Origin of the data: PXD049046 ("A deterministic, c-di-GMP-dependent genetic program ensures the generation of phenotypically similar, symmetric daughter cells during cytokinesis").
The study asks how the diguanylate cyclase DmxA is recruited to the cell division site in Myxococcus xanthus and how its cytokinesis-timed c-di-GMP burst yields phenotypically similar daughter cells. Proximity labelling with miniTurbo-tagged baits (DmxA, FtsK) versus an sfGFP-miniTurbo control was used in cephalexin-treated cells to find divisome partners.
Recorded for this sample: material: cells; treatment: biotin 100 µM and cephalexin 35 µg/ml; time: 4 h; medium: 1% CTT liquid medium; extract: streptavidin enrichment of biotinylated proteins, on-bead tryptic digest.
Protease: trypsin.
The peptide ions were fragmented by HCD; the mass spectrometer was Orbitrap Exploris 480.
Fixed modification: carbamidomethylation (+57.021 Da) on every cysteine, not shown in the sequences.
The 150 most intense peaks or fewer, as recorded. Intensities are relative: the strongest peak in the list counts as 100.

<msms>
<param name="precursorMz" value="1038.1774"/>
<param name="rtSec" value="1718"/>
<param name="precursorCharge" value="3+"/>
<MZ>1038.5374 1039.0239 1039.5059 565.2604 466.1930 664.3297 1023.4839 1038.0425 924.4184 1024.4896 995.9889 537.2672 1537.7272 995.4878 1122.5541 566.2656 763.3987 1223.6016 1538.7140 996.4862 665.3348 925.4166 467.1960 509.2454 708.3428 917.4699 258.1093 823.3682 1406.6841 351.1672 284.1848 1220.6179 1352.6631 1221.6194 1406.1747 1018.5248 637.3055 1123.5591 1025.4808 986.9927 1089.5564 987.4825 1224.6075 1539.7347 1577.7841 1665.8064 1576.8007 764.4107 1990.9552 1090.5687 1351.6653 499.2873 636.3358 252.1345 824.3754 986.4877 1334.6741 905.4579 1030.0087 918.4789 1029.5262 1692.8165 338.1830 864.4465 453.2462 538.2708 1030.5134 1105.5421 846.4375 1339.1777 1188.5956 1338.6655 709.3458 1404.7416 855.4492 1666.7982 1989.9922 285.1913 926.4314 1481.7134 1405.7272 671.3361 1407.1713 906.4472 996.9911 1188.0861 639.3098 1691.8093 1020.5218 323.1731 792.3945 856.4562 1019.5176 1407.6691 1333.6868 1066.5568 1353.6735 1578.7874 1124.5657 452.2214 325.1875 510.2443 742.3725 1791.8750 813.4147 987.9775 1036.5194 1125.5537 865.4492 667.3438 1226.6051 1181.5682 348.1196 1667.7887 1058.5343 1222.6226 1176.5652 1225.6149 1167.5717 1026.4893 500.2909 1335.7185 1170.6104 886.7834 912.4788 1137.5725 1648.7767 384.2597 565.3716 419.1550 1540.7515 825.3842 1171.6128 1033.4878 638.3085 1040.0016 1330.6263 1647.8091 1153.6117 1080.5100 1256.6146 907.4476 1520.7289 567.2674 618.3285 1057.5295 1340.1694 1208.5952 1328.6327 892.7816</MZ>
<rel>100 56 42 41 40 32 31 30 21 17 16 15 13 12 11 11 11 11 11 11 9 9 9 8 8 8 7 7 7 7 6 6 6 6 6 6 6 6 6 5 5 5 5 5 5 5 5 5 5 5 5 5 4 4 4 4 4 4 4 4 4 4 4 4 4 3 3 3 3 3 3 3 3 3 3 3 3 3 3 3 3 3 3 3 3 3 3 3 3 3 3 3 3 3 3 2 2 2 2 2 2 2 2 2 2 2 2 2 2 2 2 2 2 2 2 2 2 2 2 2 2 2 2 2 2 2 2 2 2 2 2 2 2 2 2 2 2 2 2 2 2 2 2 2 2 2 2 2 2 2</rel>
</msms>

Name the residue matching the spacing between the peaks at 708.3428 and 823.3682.
The gap is 115.0254, which matches aspartate (D), residue mass 115.0269.

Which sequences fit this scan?
[Gln->pyro-Glu]-QPAADVVVTATSPNLQGEQTVVTDAQGNYR
How sure: 0.99

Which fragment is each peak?
| m/z | ion |
|---|---|
| 565.2604 | b6 |
| 466.1930 | b5 |
| 664.3297 | b7 |
| 1023.4839 | y9 |
| 924.4184 | y8 |
| 1024.4896 | y9 isotope |
| 995.9889 | y18 2+ isotope |
| 537.2672 | a6 |
| 1537.7272 | y14 |
| 995.4878 | y18 2+ |
| 1122.5541 | y10 |
| 566.2656 | b6 isotope |
| 763.3987 | b8 |
| 1223.6016 | y11 |
| 996.4862 | y18 2+ 2nd isotope |
| 665.3348 | b7 isotope |
| 925.4166 | y8 isotope |
| 467.1960 | b5 isotope |
| 509.2454 | y4 |
| 708.3428 | y6 |
| 917.4699 | b10-H2O |
| 258.1093 | internal EQ |
| 823.3682 | y7 |
| 351.1672 | b4 |
| 1220.6179 | b13 |
| 1352.6631 | y12 isotope |
| 1221.6194 | b13 isotope |
| 1018.5248 | b11-H2O |
| 637.3055 | y5 |
| 1123.5591 | y10 isotope |
| 986.9927 | y18-H2O 2+ isotope |
| 1224.6075 | y11 isotope |
| 1990.9552 | b20 |
| 1351.6653 | y12 |
| 636.3358 | a7 |
| 252.1345 | a3 |
| 824.3754 | y7 isotope |
| 986.4877 | y18-H2O 2+ |
| 1334.6741 | b14 |
| 918.4789 | b10-H2O isotope |
| 338.1830 | y2 |
| 864.4465 | b9 |
| 453.2462 | internal PNLQ |
| 538.2708 | a6 isotope |
| 1105.5421 | b12-H2O |
| 846.4375 | b9-H2O |
| 709.3458 | y6 isotope |
| 996.9911 | y18 2+ 3rd isotope |
| 639.3098 | internal PNLQGE |
| 323.1731 | a4 |
| 1353.6735 | y12 2nd isotope |
| 1124.5657 | y10 2nd isotope |
| 452.2214 | y3 |
| 325.1875 | internal PNL |
| 510.2443 | y4 isotope |
| 1036.5194 | b11 |
| 865.4492 | b9 isotope |
| 1222.6226 | b13 2nd isotope |
| 1225.6149 | y11 2nd isotope |
| 825.3842 | y7 2nd isotope |
| 638.3085 | y5 isotope |
| 1080.5100 | y20-H2O 2+ |
| 567.2674 | b6 2nd isotope |
Another precursor seems to contribute: GKVVDGDAIMAICTGELVAR, 2+, precursor 1038.03. Ions: b3 285.1913, b4 384.2597, b5 499.2873, b7 671.3361, b8 742.3725, b11 1057.5295, y13 1404.7416, y16 1691.8093